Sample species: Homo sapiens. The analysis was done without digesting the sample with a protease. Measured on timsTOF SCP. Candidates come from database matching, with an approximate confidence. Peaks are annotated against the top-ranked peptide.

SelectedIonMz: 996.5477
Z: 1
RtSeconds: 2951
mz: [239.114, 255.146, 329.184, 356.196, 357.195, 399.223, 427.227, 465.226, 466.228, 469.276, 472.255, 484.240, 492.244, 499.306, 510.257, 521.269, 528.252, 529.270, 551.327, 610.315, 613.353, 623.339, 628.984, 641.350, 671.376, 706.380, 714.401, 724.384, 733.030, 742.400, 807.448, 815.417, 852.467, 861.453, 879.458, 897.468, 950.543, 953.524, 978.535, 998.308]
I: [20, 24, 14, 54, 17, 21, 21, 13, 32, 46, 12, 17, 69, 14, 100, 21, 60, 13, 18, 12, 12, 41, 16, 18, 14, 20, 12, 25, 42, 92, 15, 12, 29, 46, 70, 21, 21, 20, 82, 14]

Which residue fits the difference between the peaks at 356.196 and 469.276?
The observed gap, 113.080, agrees with the residue mass of leucine or isoleucine (L/I), 113.084.

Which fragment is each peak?
mz,ion
255.146,y2
356.196,y3
469.276,y4
671.376,y6
427.227,b4
641.350,b6
742.400,b7
879.458,b8
510.257,b5-H2O
623.339,b6-H2O
724.384,b7-H2O
861.453,b8-H2O
399.223,a4
613.353,a6
714.401,a7
978.535,parent-H2O
239.114,internal-TH
357.195,y3 isotope

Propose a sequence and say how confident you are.
[Gln->pyro-Glu]-QLTTTITHV
Conf.: 99%
Competing matches: none in contention

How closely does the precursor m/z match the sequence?
Calc. m/z 996.5360, error +11.7 ppm.

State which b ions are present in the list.
b4, b6, b7 and b8.

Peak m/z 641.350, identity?
m/z 641.350 = b6; the first 6 residues (QLTTTI), charge 1+.

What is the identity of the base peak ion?
Ion b5-H2O is the peak at m/z 510.257: the first 5 residues (QLTTT), charge 1+ after loss of water.